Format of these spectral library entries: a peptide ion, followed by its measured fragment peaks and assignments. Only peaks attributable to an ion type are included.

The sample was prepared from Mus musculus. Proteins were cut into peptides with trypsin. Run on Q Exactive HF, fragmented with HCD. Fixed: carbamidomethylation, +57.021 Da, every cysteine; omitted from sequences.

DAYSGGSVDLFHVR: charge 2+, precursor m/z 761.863
120.081  6 = F immonium
136.075  100 = Y immonium
159.076  12 = a2
175.118  17 = y1
187.070  10 = b2
202.081  4 = internal SGG
223.107  2 = internal YS-CO
233.091  2 = internal YS-H2O
251.101  4 = internal YS
274.187  7 = y2
332.123  2 = b3-H2O
350.133  8 = b3
411.243  7 = y3
437.166  2 = b4
551.206  2 = b6
587.311  12 = y11++
972.530  8 = y8
1029.540  10 = y9
1086.559  23 = y10
1155.580  3 = y11-H2O
1173.596  31 = y11
1336.646  2 = y12
Posterior probability: 99%